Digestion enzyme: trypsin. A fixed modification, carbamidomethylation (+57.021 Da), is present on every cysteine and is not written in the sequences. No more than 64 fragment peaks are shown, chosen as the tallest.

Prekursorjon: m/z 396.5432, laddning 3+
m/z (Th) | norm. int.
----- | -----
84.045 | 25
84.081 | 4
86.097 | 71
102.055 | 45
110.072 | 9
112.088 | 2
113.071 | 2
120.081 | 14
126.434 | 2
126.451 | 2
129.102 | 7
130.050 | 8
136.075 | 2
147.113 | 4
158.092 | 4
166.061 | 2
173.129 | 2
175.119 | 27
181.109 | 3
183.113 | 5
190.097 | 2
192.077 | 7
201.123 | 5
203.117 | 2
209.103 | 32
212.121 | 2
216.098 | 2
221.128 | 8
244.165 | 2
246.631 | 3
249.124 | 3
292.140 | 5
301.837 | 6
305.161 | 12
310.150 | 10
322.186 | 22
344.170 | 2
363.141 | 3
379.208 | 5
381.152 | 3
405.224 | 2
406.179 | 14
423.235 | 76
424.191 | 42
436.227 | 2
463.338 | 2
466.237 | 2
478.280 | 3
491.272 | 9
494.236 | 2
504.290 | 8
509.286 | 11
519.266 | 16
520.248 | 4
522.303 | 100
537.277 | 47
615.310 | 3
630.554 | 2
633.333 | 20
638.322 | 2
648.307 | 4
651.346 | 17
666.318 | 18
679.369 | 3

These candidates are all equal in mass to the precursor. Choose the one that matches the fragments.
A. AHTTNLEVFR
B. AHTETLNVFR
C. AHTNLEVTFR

Answer: C
The counts of b and y ions that match are 5 for A, 4 for B and 11 for C.

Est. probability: 0.99
Marked peaks: y4 at 522.30, y3 at 423.24, Imm-L/I at 86.10, b5 at 537.28, Imm-E at 102.06, b4 at 424.19, b2 at 209.10, y1 at 175.12, Imm-E-H2O at 84.05, y2 at 322.19, y5-H2O at 633.33, b6 at 666.32, y5 at 651.35, b5-H2O at 519.27, b4-H2O at 406.18, Imm-F at 120.08, y2-NH3 at 305.16, a5 at 509.29, b3 at 310.15, Imm-H at 110.07, int TF-CO at 221.13, y4-H2O at 504.29, b3-H2O at 292.14, int VT-H2O at 183.11, int VT at 201.12, y1-NH3 at 158.09, b6-H2O at 648.31, b5-NH3 at 520.25, int TF at 249.12, a2 at 181.11, int TN at 216.10, int VT-CO at 173.13, y3-H2O++ at 203.12, int HTNL at 466.24, y3-H2O at 405.22, y3++ at 212.12, a6 at 638.32, Imm-R-NH3 at 112.09